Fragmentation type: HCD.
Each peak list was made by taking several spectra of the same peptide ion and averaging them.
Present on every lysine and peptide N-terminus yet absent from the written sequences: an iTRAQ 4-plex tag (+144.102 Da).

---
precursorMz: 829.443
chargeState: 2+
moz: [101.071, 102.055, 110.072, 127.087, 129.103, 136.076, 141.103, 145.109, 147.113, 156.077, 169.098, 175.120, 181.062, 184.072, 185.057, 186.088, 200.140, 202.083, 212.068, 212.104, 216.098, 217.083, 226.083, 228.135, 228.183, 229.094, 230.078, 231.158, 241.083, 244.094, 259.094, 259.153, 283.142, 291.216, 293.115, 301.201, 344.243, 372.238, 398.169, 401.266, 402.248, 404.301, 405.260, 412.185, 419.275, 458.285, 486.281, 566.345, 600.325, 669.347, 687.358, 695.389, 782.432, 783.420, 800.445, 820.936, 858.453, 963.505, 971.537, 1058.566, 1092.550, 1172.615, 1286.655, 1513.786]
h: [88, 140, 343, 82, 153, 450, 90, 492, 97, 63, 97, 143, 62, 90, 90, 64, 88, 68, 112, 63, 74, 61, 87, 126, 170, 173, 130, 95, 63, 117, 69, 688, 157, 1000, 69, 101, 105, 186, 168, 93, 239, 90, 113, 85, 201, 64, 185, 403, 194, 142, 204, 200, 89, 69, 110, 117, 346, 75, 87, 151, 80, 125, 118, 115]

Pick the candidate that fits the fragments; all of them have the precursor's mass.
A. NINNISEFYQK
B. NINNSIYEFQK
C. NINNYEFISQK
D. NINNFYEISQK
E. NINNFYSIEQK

Choose B, NINNSIYEFQK. Count of matched b and y ions: 11 for A, 17 for B, 9 for C, 9 for D and 9 for E.

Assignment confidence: 99%
Fragment ions: imm(Q) 101.07, imm(E) 102.06, imm(Y) 136.08, intact tag 145.11, NS-H2O internal 184.07, IN-CO internal 200.14, NS internal 202.08, IN internal 228.14, NN internal 229.09, a1 231.16, b1 259.15, y1 291.22, YE internal 293.12, a2 344.24, b2 372.24, y2-H2O 401.27, y2-NH3 402.25, y2 419.28, a3 458.29, b3 486.28, y3 566.35, b4 600.33, b5-H2O 669.35, b5 687.36, y4 695.39, b6-H2O 782.43, b6-NH3 783.42, b6 800.45, p-NH3++ 820.94, y5 858.45, b7 963.51, y6 971.54, y7 1058.57, b8 1092.55, y8 1172.62, y9 1286.66